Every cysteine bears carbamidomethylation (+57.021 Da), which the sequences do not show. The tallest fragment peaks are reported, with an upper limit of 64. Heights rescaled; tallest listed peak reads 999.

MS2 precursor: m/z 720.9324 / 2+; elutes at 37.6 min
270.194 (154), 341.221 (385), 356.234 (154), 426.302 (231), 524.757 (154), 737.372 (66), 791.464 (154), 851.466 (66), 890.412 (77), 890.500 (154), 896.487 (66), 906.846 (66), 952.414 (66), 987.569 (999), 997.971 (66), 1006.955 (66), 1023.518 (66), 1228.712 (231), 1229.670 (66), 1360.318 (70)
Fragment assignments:
y2-H2O: 270.194
b4: 341.221
y8: 890.500
y9: 987.569
y12: 1228.712
Potential peptides:
* IVGALPVDAIFGLR - fairly high
Theoretical neutral mass: 1439.8500 Da
Precursor error: +0.1 ppm
Explained intensity: 57%
Cleavages seen: 4 of 13
Order not shown by the fragments: I1-V2, G3-A4, V7-R14

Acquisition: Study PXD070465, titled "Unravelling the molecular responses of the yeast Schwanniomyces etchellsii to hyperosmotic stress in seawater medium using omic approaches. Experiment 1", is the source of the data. Sample details: organism: Schwanniomyces etchellsii; strain: CECT 11406; material: yeast cells. The protease used was trypsin. Note that the instrument was TripleTOF 6600+.